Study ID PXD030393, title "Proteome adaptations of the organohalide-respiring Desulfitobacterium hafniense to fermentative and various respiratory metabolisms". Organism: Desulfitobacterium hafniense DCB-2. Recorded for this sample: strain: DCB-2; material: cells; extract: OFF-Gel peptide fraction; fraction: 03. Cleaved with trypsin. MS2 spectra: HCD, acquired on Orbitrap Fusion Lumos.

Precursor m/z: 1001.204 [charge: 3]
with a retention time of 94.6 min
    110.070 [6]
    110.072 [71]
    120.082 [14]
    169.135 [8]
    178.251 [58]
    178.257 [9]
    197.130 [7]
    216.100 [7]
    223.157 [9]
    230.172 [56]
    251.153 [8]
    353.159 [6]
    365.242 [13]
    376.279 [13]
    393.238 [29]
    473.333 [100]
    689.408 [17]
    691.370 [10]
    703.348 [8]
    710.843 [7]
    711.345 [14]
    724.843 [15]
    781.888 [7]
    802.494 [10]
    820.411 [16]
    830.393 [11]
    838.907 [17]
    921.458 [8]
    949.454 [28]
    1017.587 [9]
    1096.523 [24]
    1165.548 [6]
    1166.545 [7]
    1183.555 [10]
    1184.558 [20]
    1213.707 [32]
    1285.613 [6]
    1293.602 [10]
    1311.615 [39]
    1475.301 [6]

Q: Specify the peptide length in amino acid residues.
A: Peptide length = 22 residues.

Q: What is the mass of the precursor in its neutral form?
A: From (m/z − 1.00728) × 3 we get 3000.590 Da.

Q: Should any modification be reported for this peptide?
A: Yes - a TMT 6/10/11-plex tag on the N-terminus and a TMT 6/10/11-plex tag on K22.

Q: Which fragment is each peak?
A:
376.279,y1+ +K[TMT6plex]
473.333,y2+ +P
689.408,y4+ +SE
802.494,y5+ +L
1017.587,y7+ +SQ
1213.707,y9+ +PV
393.238,b1+ +[TMT6plex]-Y
691.370,b4+ +PSN
820.411,b5+ +E
949.454,b6+ +E
1096.523,b7+ +F
1183.555,b8+ +S
1311.615,b9+ +Q
724.843,b10++ +H
1165.548,b8-H2O+
1293.602,b9-H2O+
365.242,a1+
921.458,a6+
169.135,int. PV-CO
197.130,int. PV
216.100,int. SQ
223.157,int. HL-CO
251.153,int. HL
353.159,int. SQH
110.072,H immonium
120.082,F immonium
230.172,tag ion
1166.545,b8-H2O+ 13C

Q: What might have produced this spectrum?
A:
- [TMT6plex]-YPSNEEFSQHLNIPVSQLSEPK[TMT6plex] (0.99)

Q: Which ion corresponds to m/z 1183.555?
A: It is b8+ at m/z 1183.555: the first 8 residues (YPSNEEFS), charge 1+.

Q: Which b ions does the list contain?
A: b1, b4, b5, b6, b7, b8, b9 and b10.

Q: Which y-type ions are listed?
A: y1, y2, y4, y5, y7 and y9.